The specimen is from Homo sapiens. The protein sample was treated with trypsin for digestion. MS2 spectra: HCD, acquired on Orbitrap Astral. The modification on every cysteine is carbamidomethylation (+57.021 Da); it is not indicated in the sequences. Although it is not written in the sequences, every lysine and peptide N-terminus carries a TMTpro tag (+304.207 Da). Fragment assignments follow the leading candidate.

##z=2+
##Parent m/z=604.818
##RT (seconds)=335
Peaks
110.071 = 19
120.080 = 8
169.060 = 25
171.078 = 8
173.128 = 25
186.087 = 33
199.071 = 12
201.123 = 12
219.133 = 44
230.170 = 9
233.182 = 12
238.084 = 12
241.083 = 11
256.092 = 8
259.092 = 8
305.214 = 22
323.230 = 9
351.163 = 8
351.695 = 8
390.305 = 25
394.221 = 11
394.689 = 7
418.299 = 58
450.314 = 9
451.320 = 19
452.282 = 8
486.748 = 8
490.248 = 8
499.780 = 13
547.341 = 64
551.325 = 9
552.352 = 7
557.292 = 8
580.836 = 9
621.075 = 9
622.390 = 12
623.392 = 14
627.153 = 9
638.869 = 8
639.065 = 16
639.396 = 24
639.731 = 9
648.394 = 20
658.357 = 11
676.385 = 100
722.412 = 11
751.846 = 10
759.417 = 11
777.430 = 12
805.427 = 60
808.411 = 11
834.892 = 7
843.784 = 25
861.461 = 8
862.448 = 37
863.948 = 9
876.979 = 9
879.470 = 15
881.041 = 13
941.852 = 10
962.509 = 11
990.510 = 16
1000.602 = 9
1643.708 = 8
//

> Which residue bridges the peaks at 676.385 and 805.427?
The spacing of 129.042 matches glutamate (E), whose residue mass is 129.043.

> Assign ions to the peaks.
m/z 676.385: b3
m/z 547.341: b2
m/z 805.427: b4
m/z 418.299: b1
m/z 219.133: y2
m/z 862.448: b5
m/z 186.087: internal GQ
m/z 390.305: a1
m/z 305.214: cleaved tag
m/z 648.394: a3
m/z 990.510: b6
m/z 777.430: a4
m/z 201.123: y2-18
m/z 241.083: internal EE-18
m/z 962.509: a6
m/z 259.092: internal EE

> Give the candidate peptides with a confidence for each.
#1 LEEEGQSL (prob. 98%)

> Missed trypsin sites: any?
No missed sites.

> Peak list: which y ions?
y2.

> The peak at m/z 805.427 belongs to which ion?
m/z 805.427 is b4: the first 4 residues (LEEE), charge 1+.